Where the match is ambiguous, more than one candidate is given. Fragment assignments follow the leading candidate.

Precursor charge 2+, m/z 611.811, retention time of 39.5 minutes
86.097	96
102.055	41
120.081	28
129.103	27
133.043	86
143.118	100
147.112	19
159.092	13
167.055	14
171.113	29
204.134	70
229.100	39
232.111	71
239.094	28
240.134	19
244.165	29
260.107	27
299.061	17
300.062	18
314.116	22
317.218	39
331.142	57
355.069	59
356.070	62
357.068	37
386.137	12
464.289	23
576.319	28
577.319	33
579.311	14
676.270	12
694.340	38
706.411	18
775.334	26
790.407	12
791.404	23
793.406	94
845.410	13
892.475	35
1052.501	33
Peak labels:
147.112 → y1 +K
204.134 → y2 +G
317.218 → y3 +L
464.289 → y4 +F
579.311 → y5 +D
694.340 → y6 +D
793.406 → y7 +V
892.475 → y8 +V
1052.501 → y9 +C[+57.0215]
171.113 → b2 +GI
331.142 → b3 +C[+57.0215]
129.103 → y1-H2O
143.118 → a2
232.111 → int(C[+57.0215]V-CO)
260.107 → int(C[+57.0215]V)
86.097 → imm(L/I)
120.081 → imm(F)
133.043 → imm(C(cam))
Call: GIC[+57.0215]VVDDFLGK - almost certain
Chemical formula: C54H87N13O17S
Matched intensity: 61%
Backbone bonds with an ion: 9 of 10
Protein match: Egl nine homolog 1 (EGLN1, Q9GZT9)
Taxon: Homo sapiens
Residues the ladder does not order: G1-I2

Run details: The material is from Homo sapiens. Experimental condition: run type: fraction series; strain: Hep3B; material: cells; health: hepatocellular carcinoma; method: Q Exactive, data-dependent LC-MS/MS; fraction: fraction 8. Fragmentation technique: HCD.